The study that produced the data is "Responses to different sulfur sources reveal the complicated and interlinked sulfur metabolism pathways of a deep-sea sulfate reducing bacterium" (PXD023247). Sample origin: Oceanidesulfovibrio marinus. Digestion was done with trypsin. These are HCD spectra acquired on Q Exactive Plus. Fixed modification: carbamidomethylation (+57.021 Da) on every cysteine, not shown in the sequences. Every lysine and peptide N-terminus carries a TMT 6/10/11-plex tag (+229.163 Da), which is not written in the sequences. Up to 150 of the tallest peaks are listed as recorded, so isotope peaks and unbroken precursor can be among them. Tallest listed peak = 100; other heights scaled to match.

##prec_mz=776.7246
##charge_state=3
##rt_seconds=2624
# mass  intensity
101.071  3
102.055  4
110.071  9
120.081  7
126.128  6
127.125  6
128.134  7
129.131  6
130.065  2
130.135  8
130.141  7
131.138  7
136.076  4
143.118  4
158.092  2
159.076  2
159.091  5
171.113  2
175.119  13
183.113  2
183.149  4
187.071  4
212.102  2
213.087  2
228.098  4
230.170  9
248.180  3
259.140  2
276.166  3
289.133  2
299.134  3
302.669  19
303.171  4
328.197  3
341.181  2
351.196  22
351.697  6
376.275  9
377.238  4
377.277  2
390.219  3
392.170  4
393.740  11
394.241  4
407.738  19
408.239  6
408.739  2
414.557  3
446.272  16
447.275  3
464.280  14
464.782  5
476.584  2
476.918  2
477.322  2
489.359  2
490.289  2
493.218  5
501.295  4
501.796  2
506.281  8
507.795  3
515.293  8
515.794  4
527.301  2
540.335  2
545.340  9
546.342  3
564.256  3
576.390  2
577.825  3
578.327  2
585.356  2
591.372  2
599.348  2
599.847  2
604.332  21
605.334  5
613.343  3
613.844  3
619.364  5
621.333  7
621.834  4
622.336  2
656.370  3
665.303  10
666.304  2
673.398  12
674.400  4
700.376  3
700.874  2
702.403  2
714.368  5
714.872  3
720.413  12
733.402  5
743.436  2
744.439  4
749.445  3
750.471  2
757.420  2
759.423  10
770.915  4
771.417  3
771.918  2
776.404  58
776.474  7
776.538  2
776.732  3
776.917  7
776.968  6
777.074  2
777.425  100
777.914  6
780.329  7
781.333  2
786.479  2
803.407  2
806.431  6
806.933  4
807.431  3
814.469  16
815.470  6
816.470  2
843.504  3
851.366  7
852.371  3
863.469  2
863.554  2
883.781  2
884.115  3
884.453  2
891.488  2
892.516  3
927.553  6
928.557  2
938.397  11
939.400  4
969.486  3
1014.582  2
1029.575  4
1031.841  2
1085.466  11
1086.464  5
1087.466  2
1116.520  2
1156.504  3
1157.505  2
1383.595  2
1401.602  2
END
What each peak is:
y1 +R 175.119
y3 +GC 392.170
y4 +T 493.218
y5 +A 564.256
y6 +T 665.303
y7 +D 780.329
y8 +A 851.366
y9 +S 938.397
y10 +F 1085.466
y11 +A 1156.504
y14 +SGT 1401.602
b2 +M[Oxidation]I 490.289
b3 +N 604.332
b5 +PL 814.469
b6 +I 927.553
b7 +S 1014.582
y1-NH3 158.092
y14-H2O 1383.595
b3-CH4SO 540.335
b5-CH4SO 750.471
b6-CH4SO 863.554
imm(F) 120.081
cleaved tag 230.170
reporter 126.128
reporter 127.125
reporter 128.134
reporter 129.131
reporter 130.135
reporter 130.141
reporter 131.138
b3 iso1 605.334
y6 iso1 666.304
y7 iso1 781.333
b5 iso1 815.470
b5 iso2 816.470
y8 iso1 852.371
b6 iso1 928.557
y9 iso1 939.400
y10 iso1 1086.464
y10 iso2 1087.466
y11 iso1 1157.505
Plausible peptides:
1. M[Oxidation]INPLISGTAFSADTATGCR - 0.99
Chemical formula: C95[13C]4H163N26[15N]O33S2
Mass error: +2.9 ppm
Matched intensity: 27%
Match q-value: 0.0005
Protein match: Phosphoenolpyruvate synthase (DQK91_06945, A0A6P1ZK04)
Protein positions: 304-323
Observed mass: 2327.152 Da